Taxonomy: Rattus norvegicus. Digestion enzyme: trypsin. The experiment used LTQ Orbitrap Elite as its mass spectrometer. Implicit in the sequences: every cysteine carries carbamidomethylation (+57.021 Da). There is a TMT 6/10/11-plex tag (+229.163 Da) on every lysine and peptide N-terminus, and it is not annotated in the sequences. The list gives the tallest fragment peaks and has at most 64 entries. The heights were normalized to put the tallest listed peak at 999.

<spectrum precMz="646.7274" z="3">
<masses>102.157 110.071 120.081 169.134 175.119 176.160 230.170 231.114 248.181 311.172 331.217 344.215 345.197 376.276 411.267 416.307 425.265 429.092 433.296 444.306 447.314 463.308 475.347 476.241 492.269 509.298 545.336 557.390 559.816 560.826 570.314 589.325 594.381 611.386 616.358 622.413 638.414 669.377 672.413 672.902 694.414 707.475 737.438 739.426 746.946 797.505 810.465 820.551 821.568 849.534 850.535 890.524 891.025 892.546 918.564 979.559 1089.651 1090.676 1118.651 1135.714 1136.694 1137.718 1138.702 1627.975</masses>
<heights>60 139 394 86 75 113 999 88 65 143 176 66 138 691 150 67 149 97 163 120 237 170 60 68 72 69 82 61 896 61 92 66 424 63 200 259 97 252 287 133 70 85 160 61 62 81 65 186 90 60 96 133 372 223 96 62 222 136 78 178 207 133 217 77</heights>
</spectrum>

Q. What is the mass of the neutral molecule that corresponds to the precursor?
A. 1937.160 Da. Working: subtract the proton mass 1.00728 from the m/z, then multiply by 3.

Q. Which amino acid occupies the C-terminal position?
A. Lysine, K.

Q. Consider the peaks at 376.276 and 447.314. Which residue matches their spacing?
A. Here the gap is 71.038, a match for alanine (A) with its residue mass of 71.037.

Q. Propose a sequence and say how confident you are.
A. DFKPGDLIFAK (firm)

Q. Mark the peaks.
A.
120.081: immonium F
230.170: tag ion
345.197: b1
376.276: y1
425.265: b3^2
447.314: y2
492.269: b2
545.336: y8^2
559.816: b6^2
594.381: y3
616.358: b7^2
672.902: b8^2
707.475: y4
737.438: b9-H2O^2
820.551: y5
849.534: b3
1089.651: y8

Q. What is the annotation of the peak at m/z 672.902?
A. Assignment for m/z 672.902: b8^2, i.e. the first 8 residues (DFKPGDLI), charge 2+.

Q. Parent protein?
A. PC4 and SFRS1-interacting protein (Psip1, Q812D1), residues 4 to 14.

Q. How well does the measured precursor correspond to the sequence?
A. The calculated m/z comes out at 646.7271, for an error of +0.5 ppm.

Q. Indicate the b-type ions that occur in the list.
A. b1, b2, b3, b6, b7 and b8.